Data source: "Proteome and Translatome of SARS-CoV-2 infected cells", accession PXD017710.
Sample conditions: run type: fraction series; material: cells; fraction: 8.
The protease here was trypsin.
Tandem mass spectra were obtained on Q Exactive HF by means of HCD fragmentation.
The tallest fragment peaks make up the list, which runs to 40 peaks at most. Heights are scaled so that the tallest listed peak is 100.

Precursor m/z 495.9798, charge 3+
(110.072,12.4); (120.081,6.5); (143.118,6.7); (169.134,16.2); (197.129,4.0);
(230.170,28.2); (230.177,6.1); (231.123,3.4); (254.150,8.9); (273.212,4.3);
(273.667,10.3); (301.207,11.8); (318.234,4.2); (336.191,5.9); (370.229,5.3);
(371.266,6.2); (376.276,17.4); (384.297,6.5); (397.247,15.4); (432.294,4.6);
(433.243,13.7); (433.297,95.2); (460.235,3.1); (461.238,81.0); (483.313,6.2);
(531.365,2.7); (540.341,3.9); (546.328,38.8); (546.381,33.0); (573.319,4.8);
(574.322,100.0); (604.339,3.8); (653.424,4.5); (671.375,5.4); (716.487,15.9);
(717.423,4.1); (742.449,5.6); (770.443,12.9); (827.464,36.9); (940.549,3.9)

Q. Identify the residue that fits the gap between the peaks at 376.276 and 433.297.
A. A residue mass of 57.021, that of glycine (G), matches the observed gap of 57.021.

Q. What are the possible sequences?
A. [TMT6plex]-AC[Carbamidomethyl]IPVGLLGK[TMT6plex], 0.99

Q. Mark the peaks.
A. 376.276 y1+, 433.297 y2+, 546.381 y3+, 716.487 y5+, 301.207 b1+, 461.238 b2+, 574.322 b3+, 671.375 b4+, 770.443 b5+, 827.464 b6+, 940.549 b7+, 273.212 a1+, 433.243 a2+, 546.328 a3+, 742.449 a5+, 169.134 int. PV-CO, 197.129 int. PV, 254.150 int. PVG, 230.170 intact tag

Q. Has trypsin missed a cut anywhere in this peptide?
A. None present.

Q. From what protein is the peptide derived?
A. Probable ATP-dependent RNA helicase DDX27 (DDX27, Q96GQ7), residues 216 to 225.

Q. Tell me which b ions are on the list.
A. b1, b2, b3, b4, b5, b6 and b7.